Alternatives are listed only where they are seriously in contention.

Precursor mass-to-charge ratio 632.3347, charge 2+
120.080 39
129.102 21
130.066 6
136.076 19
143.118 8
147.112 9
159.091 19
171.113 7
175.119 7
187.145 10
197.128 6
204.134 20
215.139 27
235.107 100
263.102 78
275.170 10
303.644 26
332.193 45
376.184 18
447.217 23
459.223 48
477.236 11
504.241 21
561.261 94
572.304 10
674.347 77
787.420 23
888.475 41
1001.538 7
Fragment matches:
mz,ion
120.080,imm F
129.102,y1-H2O
143.118,internal LG-CO
147.112,y1
171.113,internal LG
187.145,internal LT-CO
197.128,internal LT-H2O
204.134,y2
215.139,internal LT
235.107,a2
263.102,b2
275.170,y3
332.193,y4
376.184,b3
447.217,y5
459.223,b4-H2O
477.236,b4
504.241,y6
561.261,y7
572.304,b5-H2O
674.347,y8
787.420,y9
888.475,y10
Best match: DFLTILGGN(+0.98)GAGK, probability 99%
Elemental formula: C56H90N14O19
Theoretical neutral mass: 1262.6507 Da
Mass error: +3.3 ppm
Source protein: ABC transporter ATP-binding protein (IGS65_001430, A0AAX1K469)
Stretches of unproven order: D1-F2

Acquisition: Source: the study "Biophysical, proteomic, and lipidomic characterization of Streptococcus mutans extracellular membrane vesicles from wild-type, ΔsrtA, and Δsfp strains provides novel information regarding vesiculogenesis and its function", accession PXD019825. Species of origin: Streptococcus mutans serotype C. Sample details: material: cytoplasmic membrane; medium: Terleckyj defined medium; genotype: sfp deletion. The proteins had been digested by trypsin. Data acquired on Q Exactive HF.